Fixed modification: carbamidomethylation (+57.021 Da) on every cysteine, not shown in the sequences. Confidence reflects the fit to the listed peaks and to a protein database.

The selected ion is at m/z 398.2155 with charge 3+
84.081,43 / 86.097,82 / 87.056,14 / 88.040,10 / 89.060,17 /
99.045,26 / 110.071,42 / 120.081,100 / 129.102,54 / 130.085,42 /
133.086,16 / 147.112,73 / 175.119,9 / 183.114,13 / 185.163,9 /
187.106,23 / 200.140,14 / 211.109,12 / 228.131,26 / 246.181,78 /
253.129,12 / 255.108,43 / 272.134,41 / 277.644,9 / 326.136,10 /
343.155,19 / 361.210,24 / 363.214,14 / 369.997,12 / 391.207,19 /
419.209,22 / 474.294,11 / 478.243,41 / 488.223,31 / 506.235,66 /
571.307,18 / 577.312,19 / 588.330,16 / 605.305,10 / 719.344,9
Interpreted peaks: 147.11 is y(1) +K, 246.18 is y(2) +V, 361.21 is y(3) +D, 474.29 is y(4) +L, 588.33 is y(5) +N, 272.13 is b(2) +DR, 419.21 is b(3) +F, 506.24 is b(4) +S, 605.31 is b(5) +V, 719.34 is b(6) +N, 129.10 is y(1)-H2O, 130.09 is y(1)-NH3, 571.31 is y(5)-NH3, 255.11 is b(2)-NH3, 488.22 is b(4)-H2O, 88.04 is a(1), 391.21 is a(3), 478.24 is a(4), 577.31 is a(5), 187.11 is internal-SV, 84.08 is immonium K-NH3, 86.10 is immonium L/I, 87.06 is immonium N, 120.08 is immonium F
Proposed peptides:
  DRFSVNLDVK | firm, 99%
Modified residues: none
Molecular formula: C52H85N15O17
Precursor error: -0.1 ppm
Intensity explained: 77%
Bonds covered: 8 of 9
From protein: Alpha-crystallin B chain (Cryab, P23927)
Residues: 73-82
Species: Mus musculus

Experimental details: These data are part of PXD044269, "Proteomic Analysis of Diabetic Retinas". Derived from Mus musculus. Conditions of this sample: strain: C57BL/6J; material: retina; extract: global proteome (no glycan enrichment). Protease: trypsin. Acquisition: HCD on LTQ Orbitrap Velos.